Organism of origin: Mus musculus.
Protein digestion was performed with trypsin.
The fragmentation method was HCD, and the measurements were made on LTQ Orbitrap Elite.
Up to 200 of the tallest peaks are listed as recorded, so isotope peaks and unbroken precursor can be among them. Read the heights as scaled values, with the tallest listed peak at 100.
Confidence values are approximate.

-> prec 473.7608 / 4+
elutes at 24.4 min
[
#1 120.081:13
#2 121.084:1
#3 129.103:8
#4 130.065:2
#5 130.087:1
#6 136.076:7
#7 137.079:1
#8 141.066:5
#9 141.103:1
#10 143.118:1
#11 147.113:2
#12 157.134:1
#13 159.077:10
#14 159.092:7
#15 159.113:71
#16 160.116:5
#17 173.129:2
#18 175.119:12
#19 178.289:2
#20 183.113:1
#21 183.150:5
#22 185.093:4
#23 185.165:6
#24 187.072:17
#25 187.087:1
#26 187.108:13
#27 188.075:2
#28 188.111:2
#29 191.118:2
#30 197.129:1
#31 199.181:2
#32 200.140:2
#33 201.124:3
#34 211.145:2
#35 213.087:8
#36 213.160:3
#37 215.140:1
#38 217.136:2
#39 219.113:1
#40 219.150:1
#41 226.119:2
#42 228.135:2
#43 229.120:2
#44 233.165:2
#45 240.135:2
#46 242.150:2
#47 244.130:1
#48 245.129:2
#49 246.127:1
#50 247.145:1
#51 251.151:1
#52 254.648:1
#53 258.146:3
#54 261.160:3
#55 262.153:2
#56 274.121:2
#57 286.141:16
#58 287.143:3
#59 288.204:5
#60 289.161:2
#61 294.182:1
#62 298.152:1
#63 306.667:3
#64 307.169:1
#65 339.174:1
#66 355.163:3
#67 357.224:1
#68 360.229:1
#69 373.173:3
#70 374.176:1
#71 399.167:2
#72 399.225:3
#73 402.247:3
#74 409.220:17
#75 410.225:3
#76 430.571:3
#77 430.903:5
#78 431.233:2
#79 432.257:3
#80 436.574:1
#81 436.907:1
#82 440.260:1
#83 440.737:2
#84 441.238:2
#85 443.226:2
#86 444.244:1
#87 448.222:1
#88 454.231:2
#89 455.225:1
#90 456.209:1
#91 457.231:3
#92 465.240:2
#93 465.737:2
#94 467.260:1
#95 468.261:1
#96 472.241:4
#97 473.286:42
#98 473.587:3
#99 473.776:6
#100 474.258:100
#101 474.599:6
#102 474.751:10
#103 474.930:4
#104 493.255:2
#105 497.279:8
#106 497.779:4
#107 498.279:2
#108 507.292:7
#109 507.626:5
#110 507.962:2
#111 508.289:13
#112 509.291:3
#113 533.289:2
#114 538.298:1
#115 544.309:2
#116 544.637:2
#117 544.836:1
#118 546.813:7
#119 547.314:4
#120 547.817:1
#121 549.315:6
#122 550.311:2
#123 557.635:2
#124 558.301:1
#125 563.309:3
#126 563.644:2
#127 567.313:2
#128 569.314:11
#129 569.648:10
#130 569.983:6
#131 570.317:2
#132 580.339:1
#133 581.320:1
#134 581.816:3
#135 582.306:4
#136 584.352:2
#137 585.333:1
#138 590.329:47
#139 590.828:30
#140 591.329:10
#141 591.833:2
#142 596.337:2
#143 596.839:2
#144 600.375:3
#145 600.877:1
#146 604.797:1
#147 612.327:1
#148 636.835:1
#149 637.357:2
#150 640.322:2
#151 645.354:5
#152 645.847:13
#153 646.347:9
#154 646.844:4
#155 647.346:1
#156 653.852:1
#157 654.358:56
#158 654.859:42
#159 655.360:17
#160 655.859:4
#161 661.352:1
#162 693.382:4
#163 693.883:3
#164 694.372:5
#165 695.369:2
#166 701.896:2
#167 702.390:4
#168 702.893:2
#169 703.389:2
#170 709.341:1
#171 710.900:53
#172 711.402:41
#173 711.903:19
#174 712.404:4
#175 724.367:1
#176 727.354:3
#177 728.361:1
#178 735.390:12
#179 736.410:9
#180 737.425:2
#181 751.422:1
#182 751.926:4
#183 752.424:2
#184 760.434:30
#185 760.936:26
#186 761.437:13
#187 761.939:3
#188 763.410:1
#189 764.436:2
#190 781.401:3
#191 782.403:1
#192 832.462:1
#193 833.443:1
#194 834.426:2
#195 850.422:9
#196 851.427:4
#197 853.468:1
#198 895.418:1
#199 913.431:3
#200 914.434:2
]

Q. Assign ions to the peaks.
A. 175.119 y1 +R; 432.257 y3 +KE; 724.367 y5 +YE; 440.737 y6^2+ +R; 497.279 y7^2+ +L; 546.813 y8^2+ +V; 590.329 y9^2+ +S; 654.358 y10^2+ +Q; 436.574 y10^3+; 710.900 y11^2+ +L; 760.434 y12^2+ +V; 507.292 y12^3+; 550.311 y13^3+ +E; 853.468 y14^2+ +G; 569.314 y14^3+; 187.108 b2 +SV; 244.130 b3 +G; 373.173 b4 +E; 538.298 y8-NH3^2+; 581.320 y9-H2O^2+; 581.816 y9-NH3^2+; 645.354 y10-H2O^2+; 645.847 y10-NH3^2+; 701.896 y11-H2O^2+; 702.390 y11-NH3^2+; 751.926 y12-NH3^2+; 226.119 b3-H2O; 355.163 b4-H2O; 454.231 b5-H2O; 567.313 b6-H2O; 159.113 a2; 159.077 int. GE-CO; 185.165 int. VL-CO; 187.072 int. GE; 201.124 int. EV-CO; 213.160 int. VL; 229.120 int. EV; 240.135 int. EK-H2O; 242.150 int. LQ; 258.146 int. EK; 286.141 int. VGE; 399.225 int. GEVL; 136.076 imm Y; 137.079 imm Y iso1; 160.116 a2 iso1; 188.075 int. GE iso1; 188.111 b2 iso1; 287.143 int. VGE iso1; 374.176 b4 iso1; 436.907 y10^3+ iso1; 441.238 y6^2+ iso1; 497.779 y7^2+ iso1; 498.279 y7^2+ iso2; 507.626 y12^3+ iso1; 507.962 y12^3+ iso2; 547.314 y8^2+ iso1; 547.817 y8^2+ iso2; 569.648 y14^3+ iso1; 569.983 y14^3+ iso2; 570.317 y14^3+ iso3; 590.828 y9^2+ iso1; 591.329 y9^2+ iso2; 591.833 y9^2+ iso3; 646.347 y10-NH3^2+ iso1; 646.844 y10-NH3^2+ iso2; 647.346 y10-NH3^2+ iso3; 654.859 y10^2+ iso1; 655.360 y10^2+ iso2; 655.859 y10^2+ iso3; 702.893 y11-NH3^2+ iso1; 703.389 y11-NH3^2+ iso2; 711.402 y11^2+ iso1; 711.903 y11^2+ iso2; 712.404 y11^2+ iso3; 752.424 y12-NH3^2+ iso1; 760.936 y12^2+ iso1; 761.437 y12^2+ iso2; 761.939 y12^2+ iso3

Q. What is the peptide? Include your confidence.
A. SVGEVLQSVLRYEKER, high